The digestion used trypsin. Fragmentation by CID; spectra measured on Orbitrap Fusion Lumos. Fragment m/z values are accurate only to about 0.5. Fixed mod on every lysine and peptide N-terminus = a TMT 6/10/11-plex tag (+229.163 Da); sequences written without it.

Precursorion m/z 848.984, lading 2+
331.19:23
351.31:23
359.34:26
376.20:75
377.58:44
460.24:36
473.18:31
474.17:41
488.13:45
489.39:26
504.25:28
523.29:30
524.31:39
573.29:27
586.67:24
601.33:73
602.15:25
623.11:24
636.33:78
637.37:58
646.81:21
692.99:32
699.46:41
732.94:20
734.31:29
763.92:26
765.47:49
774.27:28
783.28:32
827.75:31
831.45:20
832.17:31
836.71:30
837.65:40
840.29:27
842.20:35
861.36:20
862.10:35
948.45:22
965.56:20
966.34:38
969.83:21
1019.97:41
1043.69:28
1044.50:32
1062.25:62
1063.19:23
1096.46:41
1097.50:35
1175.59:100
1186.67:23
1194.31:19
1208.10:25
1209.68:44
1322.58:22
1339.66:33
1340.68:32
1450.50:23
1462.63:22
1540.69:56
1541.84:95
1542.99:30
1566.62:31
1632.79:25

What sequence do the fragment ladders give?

The neutral mass of the precursor (m/z 848.984, 2+) is 1695.953 Da.

y ions read from the C-terminal end; the starting point is water plus a proton (19.018):
y1 376.20: +357.18 = K(+229.16)
y2 523.29: +147.09 = F
y3 636.33: +113.04 = L/I
y? 965.56: +329.23 = unidentified residues
y? 1096.46: +130.90 = M
y? 1209.68: +113.22 = L/I
How far from the last y ion to MH+? 487.28 = a gap consistent with E + E, after taking off the terminal +229.16

The b ions, taken from the N-terminus, build up from a proton (1.007):
b2 488.13: +487.12 = a gap consistent with E + E, after taking off the terminal +229.16
b3 601.33: +113.20 = L/I
b5 861.36: +260.03 = tentatively E + M, or F + L/I, or L/I + M(+15.99), or P + Y, order unknown

The complement of y 965.56 lies 128.95 from b 861.36: E
The complement of y 636.33 lies 200.28 from b 861.36: tentatively A + E, or C + P, or L/I + S, or T + V, order unknown

These singly charged ions give only part of the sequence: <487.12>LME<200.28>LFK. I and L are not distinguished.

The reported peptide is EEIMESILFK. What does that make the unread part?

(+229.16)-EE accounts for the 487.12 gap (calc. 487.248).
SI accounts for the 200.28 gap (calc. 200.116).
The peptide's calculated mass is 1695.952 Da.

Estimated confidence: 99%
Assigned peaks: y1 = 376.20, y2 = 523.29, y3 = 636.33, y6 = 965.56, y7 = 1096.46, y8 = 1209.68, b2 = 488.13, b3 = 601.33, b5 = 861.36, a1 = 331.19, a2 = 460.24, a3 = 573.29, b6 or y6-NH3 = 948.45, b3 M+1 = 602.15, y7 M+1 = 1097.50